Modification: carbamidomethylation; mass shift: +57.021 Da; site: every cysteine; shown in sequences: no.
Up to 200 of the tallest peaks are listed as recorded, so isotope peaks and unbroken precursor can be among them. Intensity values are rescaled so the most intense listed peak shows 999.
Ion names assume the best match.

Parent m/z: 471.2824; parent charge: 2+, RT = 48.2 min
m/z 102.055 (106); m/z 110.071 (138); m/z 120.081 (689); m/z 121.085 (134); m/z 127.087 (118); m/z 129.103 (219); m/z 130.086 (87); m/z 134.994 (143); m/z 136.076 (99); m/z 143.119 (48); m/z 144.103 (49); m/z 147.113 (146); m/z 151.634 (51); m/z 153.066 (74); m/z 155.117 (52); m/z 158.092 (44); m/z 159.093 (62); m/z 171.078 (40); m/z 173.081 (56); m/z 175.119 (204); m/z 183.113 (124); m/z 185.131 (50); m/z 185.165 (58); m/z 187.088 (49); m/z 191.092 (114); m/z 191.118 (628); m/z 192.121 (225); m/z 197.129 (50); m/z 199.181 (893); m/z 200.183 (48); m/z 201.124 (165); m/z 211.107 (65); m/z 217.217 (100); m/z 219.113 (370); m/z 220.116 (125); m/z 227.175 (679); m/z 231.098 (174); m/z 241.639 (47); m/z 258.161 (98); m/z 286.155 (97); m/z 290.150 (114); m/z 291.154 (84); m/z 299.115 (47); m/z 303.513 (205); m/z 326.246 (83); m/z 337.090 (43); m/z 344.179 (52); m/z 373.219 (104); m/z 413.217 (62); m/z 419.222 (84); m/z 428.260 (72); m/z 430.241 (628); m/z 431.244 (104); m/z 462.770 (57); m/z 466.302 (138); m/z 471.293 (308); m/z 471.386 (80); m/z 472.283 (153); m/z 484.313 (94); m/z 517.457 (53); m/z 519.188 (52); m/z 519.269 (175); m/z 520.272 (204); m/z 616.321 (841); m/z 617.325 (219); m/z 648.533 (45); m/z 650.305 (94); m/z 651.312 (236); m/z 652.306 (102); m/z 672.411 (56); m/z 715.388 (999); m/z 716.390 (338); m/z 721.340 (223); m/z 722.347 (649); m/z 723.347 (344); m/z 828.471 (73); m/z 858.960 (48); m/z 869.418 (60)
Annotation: 715.388 (y6+) | 199.181 (a2+) | 616.321 (y5+) | 227.175 (b2+) | 430.241 (y4+) | 716.390 (y6+ iso1) | 617.325 (y5+ iso1) | 175.119 (y1+) | 431.244 (y4+ iso1) | 373.219 (y3+) | 326.246 (b3+) | 828.471 (y7+) | 413.217 (y4-NH3+) | 159.093 (W immonium) | 462.770 (precursor-NH3++) | 200.183 (a2+ iso1) | 158.092 (y1-NH3+)
Call: LIVWGPTR
Certainty: 99%
Other possibilities: n/a
PTMs: none
Formula: C45H72N12O10
Precursor error: +0.9 ppm

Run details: Sample origin: Cohnella sp. Culture supernatants in LDS buffer, short NuPAGE run, in-gel trypsin digestion; nanoLC C18 110 min gradient on Q Exactive HF-X, positive DDA HCD; MaxQuant LFQ. Sample details: strain: 56 VKM B-36720; genome: JAZDQE000000000; material: culture supernatant (secretome); extract: in-gel tryptic digest. Protease for the digest: trypsin. The technique used to fragment the peptides was HCD.